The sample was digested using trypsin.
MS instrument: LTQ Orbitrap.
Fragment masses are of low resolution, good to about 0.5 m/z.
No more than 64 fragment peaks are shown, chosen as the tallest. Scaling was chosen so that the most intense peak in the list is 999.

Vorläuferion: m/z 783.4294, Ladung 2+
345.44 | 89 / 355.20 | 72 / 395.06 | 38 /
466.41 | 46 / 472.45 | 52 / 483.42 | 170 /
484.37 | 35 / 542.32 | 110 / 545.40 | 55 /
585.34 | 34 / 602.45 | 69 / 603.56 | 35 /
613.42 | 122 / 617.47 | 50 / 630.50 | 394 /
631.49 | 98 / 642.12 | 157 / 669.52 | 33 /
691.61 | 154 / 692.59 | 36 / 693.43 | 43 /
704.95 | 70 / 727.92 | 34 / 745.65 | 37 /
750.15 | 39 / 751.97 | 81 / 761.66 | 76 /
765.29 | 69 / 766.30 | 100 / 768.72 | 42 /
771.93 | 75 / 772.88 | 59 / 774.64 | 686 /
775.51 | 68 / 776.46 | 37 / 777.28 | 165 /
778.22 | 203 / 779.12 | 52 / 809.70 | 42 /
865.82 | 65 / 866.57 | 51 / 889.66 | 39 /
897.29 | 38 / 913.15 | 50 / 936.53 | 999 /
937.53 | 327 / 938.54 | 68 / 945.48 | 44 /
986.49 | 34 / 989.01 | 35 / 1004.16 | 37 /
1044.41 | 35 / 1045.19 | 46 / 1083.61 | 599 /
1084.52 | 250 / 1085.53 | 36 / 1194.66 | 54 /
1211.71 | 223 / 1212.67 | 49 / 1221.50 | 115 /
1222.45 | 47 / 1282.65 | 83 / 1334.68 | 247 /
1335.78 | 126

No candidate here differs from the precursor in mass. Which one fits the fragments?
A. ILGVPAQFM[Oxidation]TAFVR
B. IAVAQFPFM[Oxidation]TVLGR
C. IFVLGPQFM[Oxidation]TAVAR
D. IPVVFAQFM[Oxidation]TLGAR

The answer is IAVAQFPFM[Oxidation]TVLGR, option B. b and y ions matched: 2 for A, 15 for B, 3 for C and 0 for D.

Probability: 99%
Peak assignments: {"y(3)": 345.44, "b(4)": 355.20, "b(5)-NH3": 466.41, "b(5)": 483.42, "b(5) M+1": 484.37, "y(9)++": 542.32, "y(5)": 545.40, "a(6)": 602.45, "b(6)-NH3": 613.42, "b(6)": 630.50, "b(6) M+1": 631.49, "y(11)++": 642.12, "y(12)++": 691.61, "parent-H2O++": 774.64, "y(8)": 936.53, "y(8) M+1": 937.53, "y(9)": 1083.61, "y(9) M+1": 1084.52, "y(10)-NH3": 1194.66, "y(10)": 1211.71, "y(10) M+1": 1212.67, "b(11)": 1221.50, "b(11) M+1": 1222.45, "y(11)": 1282.65, "b(12)": 1334.68, "b(12) M+1": 1335.78}